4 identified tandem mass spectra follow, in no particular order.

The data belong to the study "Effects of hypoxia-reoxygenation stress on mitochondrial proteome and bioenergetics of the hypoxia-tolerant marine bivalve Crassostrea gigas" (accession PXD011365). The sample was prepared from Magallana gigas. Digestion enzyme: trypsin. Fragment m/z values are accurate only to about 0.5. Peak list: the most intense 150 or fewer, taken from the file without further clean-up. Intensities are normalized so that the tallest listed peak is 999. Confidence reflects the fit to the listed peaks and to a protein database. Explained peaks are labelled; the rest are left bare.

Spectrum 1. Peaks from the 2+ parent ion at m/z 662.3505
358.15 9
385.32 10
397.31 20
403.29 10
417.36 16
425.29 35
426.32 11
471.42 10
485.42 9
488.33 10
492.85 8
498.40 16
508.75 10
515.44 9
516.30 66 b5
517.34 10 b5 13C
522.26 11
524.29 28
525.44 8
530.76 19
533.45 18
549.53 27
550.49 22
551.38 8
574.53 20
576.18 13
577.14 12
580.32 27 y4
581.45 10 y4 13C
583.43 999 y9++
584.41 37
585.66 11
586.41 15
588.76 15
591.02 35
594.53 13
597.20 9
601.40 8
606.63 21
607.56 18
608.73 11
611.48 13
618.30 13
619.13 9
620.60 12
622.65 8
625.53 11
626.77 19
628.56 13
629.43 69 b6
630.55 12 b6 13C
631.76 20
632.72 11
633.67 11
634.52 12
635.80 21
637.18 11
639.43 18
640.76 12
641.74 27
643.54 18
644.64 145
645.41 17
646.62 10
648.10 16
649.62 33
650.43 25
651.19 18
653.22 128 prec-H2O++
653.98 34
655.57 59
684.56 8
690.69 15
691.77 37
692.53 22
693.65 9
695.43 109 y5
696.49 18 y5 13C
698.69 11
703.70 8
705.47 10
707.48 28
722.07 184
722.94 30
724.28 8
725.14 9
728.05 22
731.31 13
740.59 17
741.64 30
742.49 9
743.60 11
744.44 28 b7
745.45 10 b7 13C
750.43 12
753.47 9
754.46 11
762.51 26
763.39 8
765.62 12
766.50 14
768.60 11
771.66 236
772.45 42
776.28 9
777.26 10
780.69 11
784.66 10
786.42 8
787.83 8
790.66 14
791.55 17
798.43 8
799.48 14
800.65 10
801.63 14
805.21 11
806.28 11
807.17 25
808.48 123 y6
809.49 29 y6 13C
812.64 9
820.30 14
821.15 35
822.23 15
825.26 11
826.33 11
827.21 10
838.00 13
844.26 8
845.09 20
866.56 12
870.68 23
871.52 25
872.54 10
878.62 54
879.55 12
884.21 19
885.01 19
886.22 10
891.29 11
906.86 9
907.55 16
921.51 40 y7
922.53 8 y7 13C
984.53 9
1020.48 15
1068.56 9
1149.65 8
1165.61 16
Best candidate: ASPFLIDYIER
Certainty: 99%
Alternative assignments: -
Elemental formula: C62H94N14O18; Theoretical neutral mass: 1322.6871 Da; Error: -0.5 ppm; Bonds covered: 5 of 10; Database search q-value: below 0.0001; Source protein: Ribose-phosphate pyrophosphokinase N-terminal domain-containing protein (A0A8W8HXR3); Measured neutral mass: 1322.686 Da; Order not fixed by the main ion series: A1-S2, P3-F4, Y8-R11

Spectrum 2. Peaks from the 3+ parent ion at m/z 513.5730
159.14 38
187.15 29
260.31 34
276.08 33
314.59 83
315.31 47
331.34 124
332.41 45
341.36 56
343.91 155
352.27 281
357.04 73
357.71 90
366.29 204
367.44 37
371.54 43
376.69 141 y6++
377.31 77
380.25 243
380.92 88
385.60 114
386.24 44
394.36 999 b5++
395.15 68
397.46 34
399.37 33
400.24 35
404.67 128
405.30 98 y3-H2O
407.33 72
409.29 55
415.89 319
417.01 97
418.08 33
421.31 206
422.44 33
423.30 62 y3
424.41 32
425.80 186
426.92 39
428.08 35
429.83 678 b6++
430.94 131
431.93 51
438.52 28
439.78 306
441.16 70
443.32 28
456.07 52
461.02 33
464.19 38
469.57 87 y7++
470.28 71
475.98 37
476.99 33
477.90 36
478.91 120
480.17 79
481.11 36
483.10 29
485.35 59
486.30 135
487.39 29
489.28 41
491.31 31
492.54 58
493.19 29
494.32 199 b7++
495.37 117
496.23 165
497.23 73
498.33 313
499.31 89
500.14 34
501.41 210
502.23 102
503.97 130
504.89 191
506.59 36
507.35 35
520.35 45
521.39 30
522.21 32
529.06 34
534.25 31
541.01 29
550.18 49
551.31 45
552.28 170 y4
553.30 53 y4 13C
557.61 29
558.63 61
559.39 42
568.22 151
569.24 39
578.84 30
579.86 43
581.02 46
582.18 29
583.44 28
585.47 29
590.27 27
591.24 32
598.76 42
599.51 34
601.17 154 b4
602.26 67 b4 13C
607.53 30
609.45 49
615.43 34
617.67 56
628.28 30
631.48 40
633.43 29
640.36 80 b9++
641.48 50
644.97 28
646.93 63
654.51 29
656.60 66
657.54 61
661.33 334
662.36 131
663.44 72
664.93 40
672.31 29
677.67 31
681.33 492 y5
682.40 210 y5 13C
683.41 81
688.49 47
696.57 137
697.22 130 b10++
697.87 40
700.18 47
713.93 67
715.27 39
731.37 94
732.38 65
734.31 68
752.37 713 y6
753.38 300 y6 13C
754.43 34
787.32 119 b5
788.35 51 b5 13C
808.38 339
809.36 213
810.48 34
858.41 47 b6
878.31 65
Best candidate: WHNYWAEEYIK
Certainty: 99%
Alternative assignments: -
Elemental formula: C75H95N17O19; Theoretical neutral mass: 1537.6990 Da; Error: -1.2 ppm; Bonds covered: 7 of 10; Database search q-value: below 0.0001; Measured neutral mass: 1537.697 Da; Order not fixed by the main ion series: W1-Y4

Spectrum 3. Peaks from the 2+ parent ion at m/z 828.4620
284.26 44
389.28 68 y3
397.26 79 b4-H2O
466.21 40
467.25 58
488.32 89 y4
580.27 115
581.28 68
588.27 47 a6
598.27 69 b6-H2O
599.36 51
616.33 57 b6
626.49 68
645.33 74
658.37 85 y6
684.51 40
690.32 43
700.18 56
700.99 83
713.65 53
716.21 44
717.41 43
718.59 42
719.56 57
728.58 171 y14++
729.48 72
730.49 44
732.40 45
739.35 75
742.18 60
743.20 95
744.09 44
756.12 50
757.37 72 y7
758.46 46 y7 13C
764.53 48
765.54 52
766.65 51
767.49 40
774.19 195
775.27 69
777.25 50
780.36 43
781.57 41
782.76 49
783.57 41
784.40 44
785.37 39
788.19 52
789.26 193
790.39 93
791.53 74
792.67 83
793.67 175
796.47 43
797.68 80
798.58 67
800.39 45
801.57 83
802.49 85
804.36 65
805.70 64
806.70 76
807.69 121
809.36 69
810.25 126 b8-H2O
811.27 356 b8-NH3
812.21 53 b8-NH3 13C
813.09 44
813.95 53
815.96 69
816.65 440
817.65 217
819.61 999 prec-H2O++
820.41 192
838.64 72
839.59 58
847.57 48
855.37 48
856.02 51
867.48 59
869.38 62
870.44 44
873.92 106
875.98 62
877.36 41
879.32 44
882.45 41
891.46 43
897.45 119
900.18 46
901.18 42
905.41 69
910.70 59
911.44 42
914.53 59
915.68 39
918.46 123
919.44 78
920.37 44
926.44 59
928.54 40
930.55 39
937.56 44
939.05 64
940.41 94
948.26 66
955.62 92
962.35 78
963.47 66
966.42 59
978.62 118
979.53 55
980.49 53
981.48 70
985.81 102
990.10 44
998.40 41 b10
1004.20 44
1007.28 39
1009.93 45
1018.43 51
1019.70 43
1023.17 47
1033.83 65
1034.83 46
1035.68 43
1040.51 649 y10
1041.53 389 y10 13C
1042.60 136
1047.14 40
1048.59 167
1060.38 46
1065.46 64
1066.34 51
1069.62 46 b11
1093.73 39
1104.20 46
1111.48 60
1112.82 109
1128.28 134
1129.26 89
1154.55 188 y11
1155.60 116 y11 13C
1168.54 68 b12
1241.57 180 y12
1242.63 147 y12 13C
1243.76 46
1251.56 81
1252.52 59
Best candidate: SLTISNPDAVAVVLEK
Certainty: 99%
Alternative assignments: -
Elemental formula: C73H126N18O25; Theoretical neutral mass: 1654.9142 Da; Error: -2.8 ppm; Bonds covered: 9 of 15; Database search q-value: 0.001; Measured neutral mass: 1654.909 Da; Order not fixed by the main ion series: S1-L2, T3-I4, P7-A9, L14-K16

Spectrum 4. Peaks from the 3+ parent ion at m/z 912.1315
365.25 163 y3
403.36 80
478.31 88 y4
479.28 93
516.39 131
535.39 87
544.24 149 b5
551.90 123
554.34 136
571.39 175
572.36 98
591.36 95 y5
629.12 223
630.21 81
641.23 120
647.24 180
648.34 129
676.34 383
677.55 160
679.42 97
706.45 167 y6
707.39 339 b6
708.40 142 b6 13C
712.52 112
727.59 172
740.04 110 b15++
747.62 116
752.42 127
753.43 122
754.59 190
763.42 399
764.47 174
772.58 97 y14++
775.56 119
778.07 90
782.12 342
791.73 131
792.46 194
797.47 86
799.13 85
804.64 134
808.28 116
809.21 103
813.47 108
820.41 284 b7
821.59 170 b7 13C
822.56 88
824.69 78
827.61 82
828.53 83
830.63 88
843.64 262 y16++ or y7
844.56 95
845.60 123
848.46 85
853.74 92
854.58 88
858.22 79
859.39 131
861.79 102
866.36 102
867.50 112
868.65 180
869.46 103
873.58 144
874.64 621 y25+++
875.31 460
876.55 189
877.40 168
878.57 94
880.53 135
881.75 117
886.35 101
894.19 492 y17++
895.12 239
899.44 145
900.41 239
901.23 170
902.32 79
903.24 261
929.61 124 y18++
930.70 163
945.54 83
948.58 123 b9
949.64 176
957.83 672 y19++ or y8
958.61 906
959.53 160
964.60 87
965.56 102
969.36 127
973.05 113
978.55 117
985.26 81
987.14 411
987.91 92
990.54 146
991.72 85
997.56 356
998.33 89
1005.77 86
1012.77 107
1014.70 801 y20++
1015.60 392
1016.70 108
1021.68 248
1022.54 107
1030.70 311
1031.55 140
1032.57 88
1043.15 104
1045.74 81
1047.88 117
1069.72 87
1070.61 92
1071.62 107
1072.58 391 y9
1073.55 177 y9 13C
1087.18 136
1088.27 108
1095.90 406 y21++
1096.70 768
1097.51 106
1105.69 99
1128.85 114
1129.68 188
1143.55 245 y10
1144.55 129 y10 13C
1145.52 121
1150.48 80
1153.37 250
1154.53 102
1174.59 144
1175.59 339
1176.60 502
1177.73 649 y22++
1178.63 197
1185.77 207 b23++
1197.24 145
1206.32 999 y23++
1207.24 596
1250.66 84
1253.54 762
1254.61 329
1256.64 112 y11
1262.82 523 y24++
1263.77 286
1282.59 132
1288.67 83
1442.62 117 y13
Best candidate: LPIGYYIGATAATGELADNHDIISMK
Certainty: 99%
Alternative assignments: -
Elemental formula: C122H192N30O39S; Theoretical neutral mass: 2733.3684 Da; Error: +1.6 ppm; Bonds covered: 18 of 25; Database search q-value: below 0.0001; Measured neutral mass: 2733.373 Da; Order not fixed by the main ion series: T10-A12, G14-E15, D18-H20, S24-K26